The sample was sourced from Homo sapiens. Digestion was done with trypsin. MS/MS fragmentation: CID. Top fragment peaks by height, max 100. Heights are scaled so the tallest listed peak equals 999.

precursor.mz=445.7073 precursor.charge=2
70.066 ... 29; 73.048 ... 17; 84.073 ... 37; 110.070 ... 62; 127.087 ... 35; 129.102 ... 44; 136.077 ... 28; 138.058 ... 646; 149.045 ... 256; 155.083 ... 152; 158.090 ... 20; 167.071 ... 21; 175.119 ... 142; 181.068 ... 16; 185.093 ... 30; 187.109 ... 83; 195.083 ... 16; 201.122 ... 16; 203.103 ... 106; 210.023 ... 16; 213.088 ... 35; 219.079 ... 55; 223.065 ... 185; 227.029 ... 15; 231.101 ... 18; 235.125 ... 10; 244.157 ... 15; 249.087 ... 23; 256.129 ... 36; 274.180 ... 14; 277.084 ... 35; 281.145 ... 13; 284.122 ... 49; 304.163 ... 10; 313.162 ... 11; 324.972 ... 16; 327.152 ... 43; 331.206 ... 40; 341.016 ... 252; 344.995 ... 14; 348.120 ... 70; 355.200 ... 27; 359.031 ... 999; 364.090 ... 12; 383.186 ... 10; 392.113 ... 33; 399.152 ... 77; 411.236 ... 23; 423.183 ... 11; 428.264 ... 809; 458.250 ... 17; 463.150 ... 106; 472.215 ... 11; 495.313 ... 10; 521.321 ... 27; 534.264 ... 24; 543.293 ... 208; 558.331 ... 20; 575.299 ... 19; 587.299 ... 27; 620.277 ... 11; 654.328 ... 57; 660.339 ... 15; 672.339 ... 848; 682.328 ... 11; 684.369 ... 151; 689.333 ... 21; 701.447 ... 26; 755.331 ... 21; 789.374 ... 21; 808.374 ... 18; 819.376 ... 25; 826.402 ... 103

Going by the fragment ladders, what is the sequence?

The 2+ precursor at m/z 445.7073 corresponds to a neutral mass of 889.400 Da.

We read the y series from the C-terminus, starting from water plus a proton (19.018):
y1 175.119: +156.101 = R
y? 331.206: +156.087 = a gap (could be R, or G + V, in either order)
y? 428.264: +97.058 = P
y? 543.293: +115.029 = D
y? 672.339: +129.046 = E
y? 819.376: +147.037 = M(+15.99)
From the end of the y ladder to the whole peptide (MH+): 71.03 = A

b series, read from the N-terminus, starting from a proton (1.007):
b2 219.079: +218.072 = a gap (could be A + M(+15.99), or M + S, in either order)
b3 348.120: +129.041 = E
b4 463.150: +115.030 = D

These steps get as far as AM[Oxidation]EDP[156.087 Da]R, leaving the gaps open.

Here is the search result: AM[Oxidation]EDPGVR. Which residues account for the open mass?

Gap 156.087 -> GV (156.090)
Total: 889.396 Da calculated, 889.400 Da from the precursor.

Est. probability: 0.99
Marked peaks: 175.12 (y1+) | 331.21 (y3+) | 428.26 (y4+) | 543.29 (y5+) | 672.34 (y6+) | 819.38 (y7+) | 219.08 (b2+) | 348.12 (b3+) | 463.15 (b4+) | 158.09 (y1-NH3+) | 411.24 (y4-NH3+) | 654.33 (y6-H2O+) | 155.08 (b2-CH4SO+) | 284.12 (b3-CH4SO+) | 399.15 (b4-CH4SO+) | 392.11 (int(M[Oxidation]ED)) | 70.07 (Imm-P)